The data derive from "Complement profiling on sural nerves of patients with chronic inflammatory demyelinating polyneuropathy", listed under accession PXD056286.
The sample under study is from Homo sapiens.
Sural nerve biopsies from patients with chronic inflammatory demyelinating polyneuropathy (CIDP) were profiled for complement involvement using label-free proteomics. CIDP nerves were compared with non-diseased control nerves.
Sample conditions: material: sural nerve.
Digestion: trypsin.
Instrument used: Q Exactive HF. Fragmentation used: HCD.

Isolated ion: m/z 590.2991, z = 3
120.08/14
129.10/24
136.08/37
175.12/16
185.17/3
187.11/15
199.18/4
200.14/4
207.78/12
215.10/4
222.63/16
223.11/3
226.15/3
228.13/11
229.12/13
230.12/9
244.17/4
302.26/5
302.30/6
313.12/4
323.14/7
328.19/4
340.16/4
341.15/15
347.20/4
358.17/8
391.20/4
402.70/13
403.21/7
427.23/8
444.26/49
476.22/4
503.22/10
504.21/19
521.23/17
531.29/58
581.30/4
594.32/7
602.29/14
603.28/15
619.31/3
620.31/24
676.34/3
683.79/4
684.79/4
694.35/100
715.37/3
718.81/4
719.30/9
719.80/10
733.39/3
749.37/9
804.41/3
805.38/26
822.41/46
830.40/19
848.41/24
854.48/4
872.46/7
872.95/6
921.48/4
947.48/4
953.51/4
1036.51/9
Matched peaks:
Y immonium 136.08
y1 175.12
int DV-CO 187.11
int VQ-CO 200.14
int DV 215.10
y4++ 222.63
int VQ 228.13
int LD 229.12
b2 230.12
int VLD 328.19
b3-H2O 340.16
b3-NH3 341.15
y3 347.20
b3 358.17
int QYV 391.20
y7-H2O++ 402.70
y4-NH3 427.23
y4 444.26
int QYSP 476.22
b4-H2O 503.22
b4-NH3 504.21
b4 521.23
y5 531.29
b5-H2O 602.29
b5-NH3 603.28
b5 620.31
y6-H2O 676.34
y6 694.35
b6-H2O 715.37
b6 733.39
y7-H2O 804.41
y7-NH3 805.38
y7 822.41
b7-H2O 830.40
b7 848.41
y8 921.48
b8 947.48
y9 1036.51
Peptide call: QTQYVLDVQYSPTAR - 99%
Modifications: none
Explained intensity: 79%
Bonds covered: 12 of 14
Source protein: Cell adhesion molecule 4 (CADM4, Q8NFZ8)
Observed mass: 1767.875 Da